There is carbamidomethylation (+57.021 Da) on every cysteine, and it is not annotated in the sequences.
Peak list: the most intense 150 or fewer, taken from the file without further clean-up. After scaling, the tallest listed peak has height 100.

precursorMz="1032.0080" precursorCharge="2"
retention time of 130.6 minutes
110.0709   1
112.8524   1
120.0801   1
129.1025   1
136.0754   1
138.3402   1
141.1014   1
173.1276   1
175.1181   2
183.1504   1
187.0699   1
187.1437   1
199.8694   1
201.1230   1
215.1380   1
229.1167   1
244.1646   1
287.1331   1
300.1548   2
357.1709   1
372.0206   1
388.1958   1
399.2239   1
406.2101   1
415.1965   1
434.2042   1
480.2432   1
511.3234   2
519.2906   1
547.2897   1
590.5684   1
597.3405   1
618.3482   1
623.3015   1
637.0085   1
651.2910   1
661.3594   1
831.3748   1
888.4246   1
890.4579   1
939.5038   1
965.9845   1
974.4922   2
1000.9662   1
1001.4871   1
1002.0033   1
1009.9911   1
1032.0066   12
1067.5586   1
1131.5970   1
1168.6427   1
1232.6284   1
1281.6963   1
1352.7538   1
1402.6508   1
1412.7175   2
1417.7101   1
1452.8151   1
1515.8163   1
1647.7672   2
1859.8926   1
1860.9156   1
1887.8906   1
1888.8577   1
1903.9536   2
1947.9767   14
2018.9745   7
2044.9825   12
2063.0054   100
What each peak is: 175.1181 -> y1; 661.3594 -> y6; 1412.7175 -> y12; 1947.9767 -> y17; 974.4922 -> y17^2; 187.0699 -> b2; 300.1548 -> b3; 399.2239 -> b4; 651.2910 -> b6; 1402.6508 -> b12; 1647.7672 -> y14-NH3; 965.9845 -> y17-NH3^2; 623.3015 -> a6; 1032.0066 -> parent^2; 2063.0054 -> parent; 120.0801 -> immonium F
Match: DALVTEFQSFLENTATVR with a sodium ion in place of a proton (+21.982 Da) (unlocalised)
Confidence: 40%
Measured neutral mass: 2062.001 Da

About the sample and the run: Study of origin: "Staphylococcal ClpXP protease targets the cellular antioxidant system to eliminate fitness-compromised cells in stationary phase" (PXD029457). The sample comes from Staphylococcus aureus. The enzyme used for digestion was trypsin. Data acquired on Orbitrap Fusion Lumos.